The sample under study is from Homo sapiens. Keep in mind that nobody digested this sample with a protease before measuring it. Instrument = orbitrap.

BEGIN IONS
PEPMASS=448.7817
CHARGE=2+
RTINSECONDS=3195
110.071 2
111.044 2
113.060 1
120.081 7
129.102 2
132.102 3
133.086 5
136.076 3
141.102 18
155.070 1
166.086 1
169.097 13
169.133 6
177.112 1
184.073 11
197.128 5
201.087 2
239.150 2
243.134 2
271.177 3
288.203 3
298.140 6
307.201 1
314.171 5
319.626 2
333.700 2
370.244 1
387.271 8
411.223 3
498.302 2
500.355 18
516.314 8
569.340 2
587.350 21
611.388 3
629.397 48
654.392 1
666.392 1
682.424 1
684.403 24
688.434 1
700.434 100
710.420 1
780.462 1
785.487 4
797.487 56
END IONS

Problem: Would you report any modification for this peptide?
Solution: No, there is none to report.

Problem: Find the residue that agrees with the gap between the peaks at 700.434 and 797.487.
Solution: The gap is 97.053, which matches proline (P), residue mass 97.053.

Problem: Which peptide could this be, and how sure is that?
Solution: VPAELVRI 99%

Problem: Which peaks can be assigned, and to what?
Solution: y1 at 132.10, internal PA-CO at 141.10, internal PA at 169.10, a2 at 169.13, b2 at 197.13, internal AE at 201.09, internal EL at 243.13, y2-NH3 at 271.18, y2 at 288.20, internal PAE at 298.14, internal AEL at 314.17, y3-NH3 at 370.24, y3 at 387.27, internal PAEL at 411.22, internal ELVR at 498.30, y4 at 500.36, y5-H2O at 611.39, y5 at 629.40, internal PAELVR at 666.39, y6-H2O at 682.42, y6 at 700.43, y7-NH3 at 780.46, y7 at 797.49

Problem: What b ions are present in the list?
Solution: b2.

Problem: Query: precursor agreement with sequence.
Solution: We calculate m/z 448.7818, so the error is -0.3 ppm.